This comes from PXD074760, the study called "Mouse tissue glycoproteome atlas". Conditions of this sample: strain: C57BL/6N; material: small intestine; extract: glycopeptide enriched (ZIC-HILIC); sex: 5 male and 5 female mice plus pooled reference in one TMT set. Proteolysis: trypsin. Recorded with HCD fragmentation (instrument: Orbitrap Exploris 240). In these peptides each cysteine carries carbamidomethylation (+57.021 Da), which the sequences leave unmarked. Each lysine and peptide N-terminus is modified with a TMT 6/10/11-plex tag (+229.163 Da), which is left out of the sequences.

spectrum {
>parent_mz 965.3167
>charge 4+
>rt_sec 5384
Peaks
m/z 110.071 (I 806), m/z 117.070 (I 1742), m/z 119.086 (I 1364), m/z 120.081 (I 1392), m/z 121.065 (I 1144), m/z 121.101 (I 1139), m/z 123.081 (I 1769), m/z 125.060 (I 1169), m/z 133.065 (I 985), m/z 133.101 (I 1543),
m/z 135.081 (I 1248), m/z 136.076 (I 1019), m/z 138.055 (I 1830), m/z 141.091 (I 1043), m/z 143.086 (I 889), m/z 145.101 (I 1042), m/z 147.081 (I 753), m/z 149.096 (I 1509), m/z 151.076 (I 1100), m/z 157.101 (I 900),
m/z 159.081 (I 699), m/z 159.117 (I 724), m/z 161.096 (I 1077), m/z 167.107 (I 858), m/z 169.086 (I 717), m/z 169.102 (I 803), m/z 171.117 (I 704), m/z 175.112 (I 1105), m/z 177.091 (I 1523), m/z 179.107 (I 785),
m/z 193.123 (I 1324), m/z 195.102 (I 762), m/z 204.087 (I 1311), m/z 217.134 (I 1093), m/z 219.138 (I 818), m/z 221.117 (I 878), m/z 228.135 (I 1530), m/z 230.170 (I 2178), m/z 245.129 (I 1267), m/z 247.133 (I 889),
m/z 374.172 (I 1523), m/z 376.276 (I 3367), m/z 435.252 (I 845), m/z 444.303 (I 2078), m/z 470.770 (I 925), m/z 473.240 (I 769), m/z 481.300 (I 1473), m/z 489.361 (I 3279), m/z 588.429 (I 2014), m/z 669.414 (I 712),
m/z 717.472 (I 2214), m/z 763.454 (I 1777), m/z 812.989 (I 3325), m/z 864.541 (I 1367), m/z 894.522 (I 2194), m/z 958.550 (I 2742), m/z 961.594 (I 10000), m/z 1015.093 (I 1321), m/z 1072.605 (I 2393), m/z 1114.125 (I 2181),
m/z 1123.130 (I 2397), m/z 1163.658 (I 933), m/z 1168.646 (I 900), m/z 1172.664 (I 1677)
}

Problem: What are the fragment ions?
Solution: y1 376.276, y2 489.361, y3 588.429, y4 717.472, y5 864.541, y6 961.594, y6^2 481.300, b2 444.303, b4 669.414, b9 1168.646, b10^2 763.454, b11^2 812.989, b12^2 894.522, b13^2 958.550, b14^2 1015.093, b15^2 1072.605, b16^2 1123.130, b17^2 1172.664, b16-H2O^2 1114.125, b17-H2O^2 1163.658, int. PF-CO 217.134, int. IN 228.135, int. PF 245.129, int. PFE 374.172, int. VPFE 473.240, imm F 120.081, imm Y 136.076, whole tag 230.170

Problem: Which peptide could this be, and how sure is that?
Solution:
* TLPQAEALDKVYQIDTVINLNVPFEVIK [99%]